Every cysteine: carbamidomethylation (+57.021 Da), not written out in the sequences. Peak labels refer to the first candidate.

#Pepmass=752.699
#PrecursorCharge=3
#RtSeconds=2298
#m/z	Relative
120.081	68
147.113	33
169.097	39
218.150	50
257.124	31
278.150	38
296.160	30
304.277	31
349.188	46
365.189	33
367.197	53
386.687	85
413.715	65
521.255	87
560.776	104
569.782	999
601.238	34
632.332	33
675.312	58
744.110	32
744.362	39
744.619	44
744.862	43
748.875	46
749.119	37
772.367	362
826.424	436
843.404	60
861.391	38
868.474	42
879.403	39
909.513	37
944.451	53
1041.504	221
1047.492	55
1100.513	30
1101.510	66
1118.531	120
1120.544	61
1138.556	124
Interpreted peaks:
immonium F 120.081
y1 147.113
int. PA 169.097
y2 218.150
int. PPT-H2O 278.150
int. PPT 296.160
int. APPT 367.197
y7^2+ 386.687
y10^2+ 521.255
y11-H2O^2+ 560.776
y11^2+ 569.782
y6 675.312
y7 772.367
y8 843.404
b8-H2O 861.391
b8 879.403
y9 944.451
y10 1041.504
b10 1047.492
b11-H2O 1100.513
b11-NH3 1101.510
b11 1118.531
y11-H2O 1120.544
y11 1138.556
Peptide: FSGLLNCSPAAPPTAPPACEAK
Conf.: 99%
From protein: Immediate early response gene 2 protein (IER2, Q9BTL4); Position in protein: 182-203

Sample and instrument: Sample origin: Homo sapiens. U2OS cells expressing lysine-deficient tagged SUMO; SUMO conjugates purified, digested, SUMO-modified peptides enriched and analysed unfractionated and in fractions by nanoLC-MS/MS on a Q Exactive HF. Sample details: strain: U2OS; material: cells; method: Q Exactive HF; fraction: F5. Digested with trypsin. Fragmentation | HCD.